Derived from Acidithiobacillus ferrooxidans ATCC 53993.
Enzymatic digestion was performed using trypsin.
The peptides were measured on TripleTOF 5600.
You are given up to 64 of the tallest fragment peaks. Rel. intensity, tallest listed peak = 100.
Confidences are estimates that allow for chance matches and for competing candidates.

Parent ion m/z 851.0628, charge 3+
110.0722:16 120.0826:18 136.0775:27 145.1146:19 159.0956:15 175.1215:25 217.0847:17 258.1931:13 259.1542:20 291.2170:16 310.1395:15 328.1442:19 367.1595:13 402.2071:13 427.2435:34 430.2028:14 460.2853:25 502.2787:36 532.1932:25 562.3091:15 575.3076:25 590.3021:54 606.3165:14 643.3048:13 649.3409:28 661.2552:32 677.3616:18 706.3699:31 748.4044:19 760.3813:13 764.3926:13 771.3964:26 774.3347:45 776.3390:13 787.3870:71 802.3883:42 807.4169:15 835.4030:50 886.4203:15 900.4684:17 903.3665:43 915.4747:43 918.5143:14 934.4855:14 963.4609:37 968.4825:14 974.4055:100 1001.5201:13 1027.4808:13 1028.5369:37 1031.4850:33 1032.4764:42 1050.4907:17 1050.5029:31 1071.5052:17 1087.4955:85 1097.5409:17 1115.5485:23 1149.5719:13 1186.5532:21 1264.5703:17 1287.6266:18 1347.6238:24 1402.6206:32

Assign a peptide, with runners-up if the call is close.
[iTRAQ4plex]-LPM[Oxidation]FGEQSVDTVIAELEAC[Methylthio]HR [0.99]

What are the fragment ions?
y(8) 974.4055, y(9) 1087.4955, b(6) 835.4030, y(6) 774.3347, y(7) 903.3665, b(8)-H2O 1032.4764, b(7) 963.4609, b(3) 502.2787, y(5) 661.2552, y(12) 1402.6206, b(8) 1050.5029, b(5) 706.3699, b(4) 649.3409, y(1) 175.1215, b(11)-H2O 1347.6238, y(10) 1186.5532, y(11) 1287.6266, imm. F 120.0826, b(10) 1264.5703, imm. H 110.0722, a(6) 807.4169, b(9) 1149.5719, b(1) 258.1931

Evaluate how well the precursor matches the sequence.
From the calculated m/z, 851.0752, an error of -14.6 ppm follows.

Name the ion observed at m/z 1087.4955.
The peak at m/z 1087.4955 comes from y(9), that is, the last 9 residues (IAELEACHR), charge 1+.